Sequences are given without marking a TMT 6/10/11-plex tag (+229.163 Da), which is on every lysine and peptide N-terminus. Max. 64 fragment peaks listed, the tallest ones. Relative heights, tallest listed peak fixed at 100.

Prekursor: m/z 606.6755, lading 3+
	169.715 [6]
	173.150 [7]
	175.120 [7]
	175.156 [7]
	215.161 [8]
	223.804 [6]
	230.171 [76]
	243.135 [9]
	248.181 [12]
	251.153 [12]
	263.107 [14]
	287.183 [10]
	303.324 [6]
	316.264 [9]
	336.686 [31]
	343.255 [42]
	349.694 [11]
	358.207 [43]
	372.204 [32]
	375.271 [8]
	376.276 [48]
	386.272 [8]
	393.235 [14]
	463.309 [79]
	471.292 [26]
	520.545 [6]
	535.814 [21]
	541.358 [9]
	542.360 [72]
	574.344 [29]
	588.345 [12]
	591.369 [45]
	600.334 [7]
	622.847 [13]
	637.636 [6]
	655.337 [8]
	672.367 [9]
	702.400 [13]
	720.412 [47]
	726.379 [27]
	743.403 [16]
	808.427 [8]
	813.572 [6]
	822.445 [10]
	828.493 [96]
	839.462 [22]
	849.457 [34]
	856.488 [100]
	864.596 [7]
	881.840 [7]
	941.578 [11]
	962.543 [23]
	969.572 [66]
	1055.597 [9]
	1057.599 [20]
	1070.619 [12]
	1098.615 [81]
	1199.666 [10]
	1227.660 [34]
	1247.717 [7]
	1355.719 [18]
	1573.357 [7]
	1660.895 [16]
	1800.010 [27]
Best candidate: GGGDRALITEENK (0.55) or GGGDARLITEENK (0.15) or another sequence or form (0.30)
The peaks leave doubt about the order of one residue pair.
Neutral mass: 1817.005 Da
Fragment matches, assuming the first:
230.171 → tag ion
336.686 → b(5)^2
372.204 → b(6)^2
376.276 → y(1)
535.814 → b(9)^2
600.334 → b(10)^2
655.337 → b(5)-NH3
672.367 → b(5)
726.379 → b(6)-NH3
743.403 → b(6)
828.493 → a(7)
839.462 → b(7)-NH3
849.457 → y(5)
856.488 → b(7)
941.578 → a(8)
962.543 → y(6)
969.572 → b(8)
1057.599 → y(7)-H2O
1070.619 → b(9)
1199.666 → b(10)

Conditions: Organism: Canis lupus familiaris. Experimental condition: strain: MDCK-II. The peptides result from digestion with trypsin. The mass spectrometer used for acquisition was Orbitrap Fusion Lumos.